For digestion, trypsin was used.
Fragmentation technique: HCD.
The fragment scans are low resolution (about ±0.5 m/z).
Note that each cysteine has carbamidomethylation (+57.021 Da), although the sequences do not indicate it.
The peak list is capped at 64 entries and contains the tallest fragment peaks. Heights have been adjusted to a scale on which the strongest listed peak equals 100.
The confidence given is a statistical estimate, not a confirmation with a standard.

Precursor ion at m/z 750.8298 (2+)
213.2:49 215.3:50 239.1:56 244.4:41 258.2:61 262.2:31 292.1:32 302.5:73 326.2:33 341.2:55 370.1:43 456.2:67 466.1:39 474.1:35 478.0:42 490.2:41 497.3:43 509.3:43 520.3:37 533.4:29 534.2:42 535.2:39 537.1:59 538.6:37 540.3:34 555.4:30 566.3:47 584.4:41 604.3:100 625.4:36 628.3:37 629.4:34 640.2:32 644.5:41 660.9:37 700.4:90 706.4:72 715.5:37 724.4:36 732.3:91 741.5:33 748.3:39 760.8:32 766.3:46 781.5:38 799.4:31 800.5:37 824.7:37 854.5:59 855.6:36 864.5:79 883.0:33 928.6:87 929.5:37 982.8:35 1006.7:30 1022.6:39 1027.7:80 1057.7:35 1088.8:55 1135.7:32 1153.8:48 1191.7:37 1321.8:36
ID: ENTEVEVAM(+15.99)YGDK
Assignment confidence: 99%
Lower-ranked matches: none
Formula: C62H97N15O26S | Calculated monoisotopic mass: 1499.6450 Da | Share of listed intensity explained: 17% | Bonds covered: 6 of 12 | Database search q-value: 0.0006 | Protein: Elongation factor P (efp, Q9RY32) | Protein positions: 107-119 | Protein's organism: Deinococcus radiodurans | Observed mass: 1499.645 Da | Order not fixed by the main ion series: E1-N2, T3-E4, A8-G11, D12-K13
Annotated peaks: 700.4 = y(6) | 928.6 = y(8) | 1027.7 = y(9) | 456.2 = b(4)-H2O | 244.4 = b(2) | 929.5 = y(8) isotope | 799.4 = y(7) | 262.2 = y(2) | 555.4 = b(5)-H2O